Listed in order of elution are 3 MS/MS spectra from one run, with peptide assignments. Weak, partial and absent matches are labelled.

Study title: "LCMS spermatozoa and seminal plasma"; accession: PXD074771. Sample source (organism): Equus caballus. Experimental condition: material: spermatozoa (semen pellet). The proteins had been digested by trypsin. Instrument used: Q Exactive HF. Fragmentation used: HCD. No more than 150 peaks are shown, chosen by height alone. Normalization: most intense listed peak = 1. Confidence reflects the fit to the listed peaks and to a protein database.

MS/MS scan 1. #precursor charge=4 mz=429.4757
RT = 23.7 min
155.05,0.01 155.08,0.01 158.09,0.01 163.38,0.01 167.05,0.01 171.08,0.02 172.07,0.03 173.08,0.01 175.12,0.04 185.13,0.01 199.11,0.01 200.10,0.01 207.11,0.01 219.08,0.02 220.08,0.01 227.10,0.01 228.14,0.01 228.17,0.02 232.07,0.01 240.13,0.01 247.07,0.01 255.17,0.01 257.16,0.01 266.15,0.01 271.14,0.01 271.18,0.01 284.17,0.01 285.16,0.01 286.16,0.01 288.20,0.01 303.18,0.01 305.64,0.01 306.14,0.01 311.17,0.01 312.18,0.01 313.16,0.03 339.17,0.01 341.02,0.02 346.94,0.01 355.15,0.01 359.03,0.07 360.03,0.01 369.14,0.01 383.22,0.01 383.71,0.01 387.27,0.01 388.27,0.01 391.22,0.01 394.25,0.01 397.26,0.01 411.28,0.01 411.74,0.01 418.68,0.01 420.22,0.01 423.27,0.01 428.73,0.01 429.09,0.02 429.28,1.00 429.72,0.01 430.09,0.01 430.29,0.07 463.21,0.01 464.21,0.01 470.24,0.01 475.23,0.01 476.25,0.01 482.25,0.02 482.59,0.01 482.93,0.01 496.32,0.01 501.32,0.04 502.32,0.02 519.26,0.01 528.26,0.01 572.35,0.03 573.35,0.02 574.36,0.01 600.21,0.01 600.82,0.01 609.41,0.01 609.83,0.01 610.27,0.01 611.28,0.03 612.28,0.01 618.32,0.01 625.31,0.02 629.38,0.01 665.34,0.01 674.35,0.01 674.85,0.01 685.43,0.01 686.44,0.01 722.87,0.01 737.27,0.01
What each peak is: 482.25 -> y(12)^3; 200.10 -> b(3); 609.41 -> y(5); 482.59 -> y(12)^3 13C; 284.17 -> y(2); 665.34 -> y(11)-H2O^2; 722.87 -> y(12)^2; 496.32 -> y(4); 397.26 -> y(3); 600.82 -> y(10)-H2O^2; 674.35 -> y(11)^2; 271.14 -> b(4); 674.85 -> y(11)^2 13C; 423.27 -> y(7)^2; 609.83 -> y(10)^2
Sequence: GAAAPEEEDHVLVLHK (confidence 90%)
Monoisotopic mass: 1713.8686 Da | Backbone bonds with an ion: 9 of 15 | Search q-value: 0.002 | Taxon: Equus caballus

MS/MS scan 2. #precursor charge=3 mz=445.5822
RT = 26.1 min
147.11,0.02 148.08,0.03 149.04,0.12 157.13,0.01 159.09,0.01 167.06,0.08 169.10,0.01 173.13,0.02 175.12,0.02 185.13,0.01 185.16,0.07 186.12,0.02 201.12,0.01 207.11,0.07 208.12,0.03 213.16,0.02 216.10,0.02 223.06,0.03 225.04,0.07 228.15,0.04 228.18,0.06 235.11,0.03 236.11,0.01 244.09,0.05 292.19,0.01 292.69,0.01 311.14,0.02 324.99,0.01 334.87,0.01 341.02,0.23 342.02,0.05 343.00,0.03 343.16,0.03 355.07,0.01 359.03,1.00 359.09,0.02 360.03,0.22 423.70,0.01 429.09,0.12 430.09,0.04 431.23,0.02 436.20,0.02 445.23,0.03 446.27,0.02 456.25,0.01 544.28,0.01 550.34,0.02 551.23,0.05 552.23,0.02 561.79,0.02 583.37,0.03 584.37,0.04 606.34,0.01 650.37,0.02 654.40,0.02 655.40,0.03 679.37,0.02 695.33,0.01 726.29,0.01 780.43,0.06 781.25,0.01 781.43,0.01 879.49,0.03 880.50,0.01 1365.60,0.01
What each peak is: 185.16 -> a(2); 780.43 -> y(6); 879.49 -> y(7); 213.16 -> b(2); 550.34 -> y(4); 679.37 -> y(5); 561.79 -> y(9)^2; 147.11 -> y(1); 781.43 -> y(6) 13C; 456.25 -> b(4); 880.50 -> y(7) 13C
Sequence: LVNEVTEFAK(cam)K (confidence 35%)

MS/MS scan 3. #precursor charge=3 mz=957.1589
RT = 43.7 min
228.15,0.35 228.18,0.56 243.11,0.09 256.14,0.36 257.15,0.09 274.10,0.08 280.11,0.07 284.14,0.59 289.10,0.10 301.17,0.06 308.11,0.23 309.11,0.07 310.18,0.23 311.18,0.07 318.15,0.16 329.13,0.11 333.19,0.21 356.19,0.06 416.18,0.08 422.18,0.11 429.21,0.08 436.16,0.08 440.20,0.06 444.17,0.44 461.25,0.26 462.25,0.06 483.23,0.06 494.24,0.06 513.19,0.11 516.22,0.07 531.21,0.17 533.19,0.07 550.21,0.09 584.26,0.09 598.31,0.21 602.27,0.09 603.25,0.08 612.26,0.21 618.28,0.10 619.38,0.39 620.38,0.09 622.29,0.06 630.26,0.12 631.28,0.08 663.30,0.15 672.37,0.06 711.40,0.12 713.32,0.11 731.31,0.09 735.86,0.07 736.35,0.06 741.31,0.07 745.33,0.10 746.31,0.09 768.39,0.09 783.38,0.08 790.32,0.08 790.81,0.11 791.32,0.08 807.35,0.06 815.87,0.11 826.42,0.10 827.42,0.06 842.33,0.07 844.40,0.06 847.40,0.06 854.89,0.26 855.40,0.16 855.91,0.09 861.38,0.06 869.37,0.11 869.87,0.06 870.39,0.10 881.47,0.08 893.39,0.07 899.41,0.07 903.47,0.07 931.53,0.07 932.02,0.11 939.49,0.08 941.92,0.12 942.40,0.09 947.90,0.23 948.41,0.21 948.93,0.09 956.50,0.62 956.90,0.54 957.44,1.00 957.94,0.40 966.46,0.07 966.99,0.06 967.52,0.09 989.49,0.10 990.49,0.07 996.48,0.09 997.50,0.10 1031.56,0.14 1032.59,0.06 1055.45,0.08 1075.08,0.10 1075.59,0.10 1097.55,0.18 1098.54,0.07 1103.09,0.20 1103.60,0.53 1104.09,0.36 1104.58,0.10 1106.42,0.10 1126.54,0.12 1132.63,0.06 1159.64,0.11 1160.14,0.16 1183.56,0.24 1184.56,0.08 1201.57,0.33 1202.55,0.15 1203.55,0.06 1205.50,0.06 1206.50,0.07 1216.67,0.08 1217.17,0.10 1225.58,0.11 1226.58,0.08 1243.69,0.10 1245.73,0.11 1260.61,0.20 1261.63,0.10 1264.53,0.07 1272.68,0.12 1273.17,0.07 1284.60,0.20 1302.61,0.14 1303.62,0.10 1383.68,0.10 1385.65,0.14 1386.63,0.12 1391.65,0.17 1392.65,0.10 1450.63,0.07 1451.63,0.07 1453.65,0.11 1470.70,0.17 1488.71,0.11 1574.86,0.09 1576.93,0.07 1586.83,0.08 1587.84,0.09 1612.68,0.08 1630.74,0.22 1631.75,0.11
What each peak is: 1103.60 -> y(20)^2 13C; 619.38 -> y(5); 1104.09 -> y(20)^2 13C2; 310.18 -> y(2); 308.11 -> b(2); 1103.09 -> y(20)^2; 1160.14 -> y(21)^2 13C; 663.30 -> b(5); 1159.64 -> y(21)^2; 1245.73 -> y(10); 1104.58 -> y(20)^2 13C3; 1217.17 -> y(22)^2 13C; 1574.86 -> y(13); 550.21 -> b(4); 620.38 -> y(5) 13C; 1216.67 -> y(22)^2; 790.32 -> b(7)-NH3; 791.32 -> b(7)-NH3 13C; 436.16 -> b(3); 931.53 -> y(16)^2; 280.11 -> a(2); 311.18 -> y(2) 13C; 533.19 -> b(4)-NH3; 309.11 -> b(2) 13C; 1132.63 -> y(9); 807.35 -> b(7)
Sequence: FC(cam)QNLGSQASTVTEVLELRDPLVYK as its M+2 isotope (confidence 85%)
Monoisotopic mass: 2866.4535 Da | Backbone bonds with an ion: 11 of 24 | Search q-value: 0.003 | Taxon: Equus caballus